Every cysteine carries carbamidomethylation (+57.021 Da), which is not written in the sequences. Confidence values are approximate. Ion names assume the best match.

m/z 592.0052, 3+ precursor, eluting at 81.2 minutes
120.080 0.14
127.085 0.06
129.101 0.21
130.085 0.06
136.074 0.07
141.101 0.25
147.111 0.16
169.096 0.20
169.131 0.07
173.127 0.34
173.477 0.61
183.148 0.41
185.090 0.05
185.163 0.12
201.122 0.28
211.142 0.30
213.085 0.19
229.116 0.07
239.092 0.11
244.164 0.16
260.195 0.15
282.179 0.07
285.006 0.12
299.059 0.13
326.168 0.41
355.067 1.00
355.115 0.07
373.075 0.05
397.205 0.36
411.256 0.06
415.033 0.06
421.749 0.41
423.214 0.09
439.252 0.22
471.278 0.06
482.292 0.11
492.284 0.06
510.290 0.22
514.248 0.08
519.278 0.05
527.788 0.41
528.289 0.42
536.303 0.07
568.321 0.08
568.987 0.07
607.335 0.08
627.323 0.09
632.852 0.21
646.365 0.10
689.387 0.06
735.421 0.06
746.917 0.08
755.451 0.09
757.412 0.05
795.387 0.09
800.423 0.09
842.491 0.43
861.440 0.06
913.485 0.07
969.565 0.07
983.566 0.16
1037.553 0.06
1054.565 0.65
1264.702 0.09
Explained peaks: 147.111 = y1, 260.195 = y2, 646.365 = y5, 842.491 = y7, 421.749 = y7²⁺, 1054.565 = y9, 527.788 = y9²⁺, 1264.702 = y11, 632.852 = y11²⁺, 746.917 = y13²⁺, 568.321 = y15³⁺, 169.096 = b2, 282.179 = b3, 397.205 = b4, 510.290 = b5, 607.335 = b6, 129.101 = y1-H2O, 130.085 = y1-NH3, 1037.553 = y9-NH3, 519.278 = y9-NH3²⁺, 492.284 = b5-H2O, 141.101 = a2, 482.292 = a5, 326.168 = internal-PLD, 439.252 = internal-PLDI, 536.303 = internal-PLDIP, 528.289 = y9²⁺ isotope
Proposed peptide: APLDIPIPDPVKEELK
Probability: 99%
Modified residues: none | Calculated mass: 1772.9924 Da | Precursor mass error: +0.8 ppm | Intensity explained: 50% | Precursor neutral mass: 1772.994 Da

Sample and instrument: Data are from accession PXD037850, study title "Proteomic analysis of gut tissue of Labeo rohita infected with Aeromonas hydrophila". Derived from Labeo rohita. Conditions of this sample: material: intestine tissue; treatment: vehicle (PBS injection); time: 48 hours post infection. Digestion enzyme: trypsin. Spectra were recorded on Orbitrap Fusion using HCD fragmentation.